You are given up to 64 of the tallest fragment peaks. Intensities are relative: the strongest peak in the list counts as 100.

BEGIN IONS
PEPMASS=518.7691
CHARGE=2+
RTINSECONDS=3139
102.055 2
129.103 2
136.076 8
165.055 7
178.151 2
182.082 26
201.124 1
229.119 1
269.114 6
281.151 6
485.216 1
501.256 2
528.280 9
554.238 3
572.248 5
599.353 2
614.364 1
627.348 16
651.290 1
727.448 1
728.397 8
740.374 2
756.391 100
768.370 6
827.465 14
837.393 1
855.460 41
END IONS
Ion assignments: 102.055 (immonium E), 136.076 (immonium Y), 182.082 (y1), 201.124 (internal EV-CO), 229.119 (internal EV), 281.151 (y2), 528.280 (b4), 599.353 (a5), 627.348 (b5), 728.397 (a6), 756.391 (b6), 827.465 (a7), 855.460 (b7)
Proposed peptide: REIEVEVY
Estimated confidence: high
Calculated mass: 1035.5237 Da
Backbone bonds with an ion: 4 of 7
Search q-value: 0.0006
Organism: Homo sapiens
Residues the ladder does not order: R1-E4

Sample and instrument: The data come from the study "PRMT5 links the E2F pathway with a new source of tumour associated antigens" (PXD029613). The sample was taken from Homo sapiens. Recorded for this sample: strain: HCT116; material: colon cancer cells. No digest: the peptides were measured without adding a protease. Instrument used: Orbitrap Fusion Lumos.